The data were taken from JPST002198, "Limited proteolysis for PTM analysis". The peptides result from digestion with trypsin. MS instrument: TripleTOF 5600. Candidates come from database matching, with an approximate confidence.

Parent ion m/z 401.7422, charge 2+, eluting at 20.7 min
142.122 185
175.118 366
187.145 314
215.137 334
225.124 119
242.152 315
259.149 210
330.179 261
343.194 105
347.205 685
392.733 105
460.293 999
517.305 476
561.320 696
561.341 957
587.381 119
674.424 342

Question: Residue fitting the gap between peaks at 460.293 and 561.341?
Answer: Gap: 101.048 | Match: threonine (T) | Residue mass: 101.048

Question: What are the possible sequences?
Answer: GAITIATR
Assignment confidence: 0.90

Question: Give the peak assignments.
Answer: 175.12 y1, 347.21 y3, 460.29 y4, 561.34 y5, 674.42 y6, 242.15 b3, 343.19 b4, 330.18 y3-NH3, 392.73 prec-H2O++

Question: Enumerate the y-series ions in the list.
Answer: y1, y3, y4, y5 and y6.

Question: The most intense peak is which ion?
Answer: The identity of the m/z 460.293 peak is y4: the last 4 residues (IATR), charge 1+.